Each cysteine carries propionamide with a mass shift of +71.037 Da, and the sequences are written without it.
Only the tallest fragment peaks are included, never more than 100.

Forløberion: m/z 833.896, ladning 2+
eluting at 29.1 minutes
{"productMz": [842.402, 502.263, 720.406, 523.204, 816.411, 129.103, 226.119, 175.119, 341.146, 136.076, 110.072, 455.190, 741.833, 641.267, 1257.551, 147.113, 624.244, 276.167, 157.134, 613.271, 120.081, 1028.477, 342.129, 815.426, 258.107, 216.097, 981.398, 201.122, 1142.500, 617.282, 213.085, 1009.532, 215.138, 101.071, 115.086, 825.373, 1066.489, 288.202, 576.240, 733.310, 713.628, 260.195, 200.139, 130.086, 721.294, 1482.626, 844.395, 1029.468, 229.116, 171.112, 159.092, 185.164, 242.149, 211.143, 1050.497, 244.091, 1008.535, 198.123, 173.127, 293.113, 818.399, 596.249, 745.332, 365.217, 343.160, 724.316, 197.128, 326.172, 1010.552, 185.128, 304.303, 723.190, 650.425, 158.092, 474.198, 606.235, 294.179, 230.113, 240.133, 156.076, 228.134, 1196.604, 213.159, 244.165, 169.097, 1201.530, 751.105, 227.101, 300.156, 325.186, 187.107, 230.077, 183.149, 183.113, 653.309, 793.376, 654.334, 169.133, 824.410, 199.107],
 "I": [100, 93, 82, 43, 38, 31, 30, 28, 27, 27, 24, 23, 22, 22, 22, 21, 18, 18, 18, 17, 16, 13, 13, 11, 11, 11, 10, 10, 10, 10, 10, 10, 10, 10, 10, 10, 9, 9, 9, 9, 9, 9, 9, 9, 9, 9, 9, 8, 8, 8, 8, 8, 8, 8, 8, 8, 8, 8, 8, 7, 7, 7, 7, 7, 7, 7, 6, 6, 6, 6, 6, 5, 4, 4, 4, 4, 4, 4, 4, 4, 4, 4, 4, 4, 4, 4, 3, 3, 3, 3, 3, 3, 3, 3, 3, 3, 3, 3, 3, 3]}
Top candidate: AIPQDNWPQDPETR
Conf.: near certain
Other possibilities: none
Formula: C72H107N21O25
Share of listed intensity explained: 35%
Cleavages seen: 8 of 13
Stretches of unproven order: A1-I2, P3-Q4, D5-N6, P8-Q9, P11-E12
Marked peaks: 175.119 [y1+], 276.167 [y2+], 502.263 [y4+], 617.282 [y5+], 842.402 [y7+], 1028.477 [y8+], 1257.551 [y10+], 741.833 [y12++], 185.128 [b2+], 1050.497 [b9+], 158.092 [y1-NH3+], 157.134 [a2+], 341.146 [PQD internal], 342.129 [DPE internal], 455.190 [PQDN internal], 641.267 [PQDNW internal], 101.071 [immonium Q], 159.092 [immonium W]

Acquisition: Cleavage enzyme: trypsin. Measured on Q Exactive.